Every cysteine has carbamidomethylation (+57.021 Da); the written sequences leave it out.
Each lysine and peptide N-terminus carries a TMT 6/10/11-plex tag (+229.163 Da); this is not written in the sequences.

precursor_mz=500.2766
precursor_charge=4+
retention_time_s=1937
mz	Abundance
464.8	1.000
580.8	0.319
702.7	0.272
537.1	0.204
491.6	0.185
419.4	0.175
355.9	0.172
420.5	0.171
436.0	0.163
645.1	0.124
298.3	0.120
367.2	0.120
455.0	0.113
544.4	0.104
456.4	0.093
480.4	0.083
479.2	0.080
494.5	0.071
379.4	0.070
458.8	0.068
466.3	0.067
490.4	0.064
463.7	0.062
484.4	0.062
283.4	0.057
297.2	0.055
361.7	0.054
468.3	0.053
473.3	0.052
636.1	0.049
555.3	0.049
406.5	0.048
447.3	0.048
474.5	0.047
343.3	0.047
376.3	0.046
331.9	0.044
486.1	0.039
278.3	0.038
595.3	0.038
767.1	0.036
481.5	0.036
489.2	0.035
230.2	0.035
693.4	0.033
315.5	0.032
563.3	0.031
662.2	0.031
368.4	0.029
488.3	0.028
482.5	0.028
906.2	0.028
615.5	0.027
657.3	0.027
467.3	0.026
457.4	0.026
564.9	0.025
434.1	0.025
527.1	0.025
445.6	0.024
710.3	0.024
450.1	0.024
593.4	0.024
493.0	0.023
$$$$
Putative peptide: HVEDESAMLQRPK - almost certain, 99%
Modifications: only the fixed ones; Explained intensity: 35%; Cleavages seen: 9 of 12; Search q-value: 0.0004; Protein match: Protein arginine N-methyltransferase 9 (PRMT9, Q6P2P2); Protein's organism: Homo sapiens; Residues whose order the peaks leave open: A7-M8, L9-R11
Fragment matches: 298.3 b3++, 355.9 b4++, 367.2 b1, 368.4 b1 isotope, 376.3 y1, 436.0 y5++, 456.4 y2-NH3, 457.4 y2-NH3 isotope, 466.3 b2, 467.3 b2 isotope, 473.3 y2, 537.1 y7++, 580.8 y8++, 595.3 b3, 645.1 y9++, 702.7 y10++, 710.3 b4

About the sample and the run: The sample was obtained from Homo sapiens. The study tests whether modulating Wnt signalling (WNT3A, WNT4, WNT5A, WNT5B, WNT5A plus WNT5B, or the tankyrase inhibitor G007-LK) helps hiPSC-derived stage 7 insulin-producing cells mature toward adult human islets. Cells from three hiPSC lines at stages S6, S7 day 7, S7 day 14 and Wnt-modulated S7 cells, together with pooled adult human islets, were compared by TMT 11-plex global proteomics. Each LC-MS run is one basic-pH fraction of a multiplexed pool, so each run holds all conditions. Proteins were proteolysed with trypsin. Instrument and fragmentation method: Orbitrap Fusion, CID. Low-resolution MS/MS; allow 0.5 m/z on fragment masses.